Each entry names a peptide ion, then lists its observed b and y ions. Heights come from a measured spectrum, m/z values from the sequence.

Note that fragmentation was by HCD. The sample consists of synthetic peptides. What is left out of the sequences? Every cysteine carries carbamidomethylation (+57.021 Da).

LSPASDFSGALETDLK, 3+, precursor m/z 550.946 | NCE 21
725.857 : 100 = y(14)++
201.123 : 56 = b(2)+
605.314 : 42 = y(5)+
718.398 : 35 = y(6)+
933.431 : 30 = b(10)+
260.197 : 20 = y(2)+
862.394 : 18 = b(9)+
846.457 : 15 = y(8)+
359.703 : 11 = y(6)++
571.272 : 9 = b(6)+
476.271 : 7 = y(4)+
789.435 : 7 = y(7)+
147.113 : 6 = y(1)+
769.373 : 6 = y(15)++
369.213 : 4 = b(4)+
395.221 : 4 = y(7)++
375.224 : 3 = y(3)+
805.373 : 3 = b(8)+

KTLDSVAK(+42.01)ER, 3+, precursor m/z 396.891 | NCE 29
545.304 : 100 = y(4)+
474.267 : 31 = y(3)+
304.162 : 13 = y(2)+
175.119 : 9 = y(1)+
644.373 : 8 = y(5)+
273.156 : 7 = y(4)++
458.261 : 7 = b(4)+
237.637 : 3 = y(3)++
343.234 : 3 = b(3)+
230.150 : 1 = b(2)+

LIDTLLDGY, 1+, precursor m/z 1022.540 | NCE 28
443.250 : 100 = b(4)+
556.334 : 66 = b(5)+
342.202 : 22 = b(3)+
227.175 : 15 = b(2)+
669.418 : 13 = b(6)+
784.445 : 9 = b(7)+
467.214 : 8 = y(4)+
580.298 : 6 = y(5)+
354.130 : 5 = y(3)+
239.103 : 3 = y(2)+
681.345 : 3 = y(6)+
841.467 : 3 = b(8)+
182.081 : 1 = y(1)+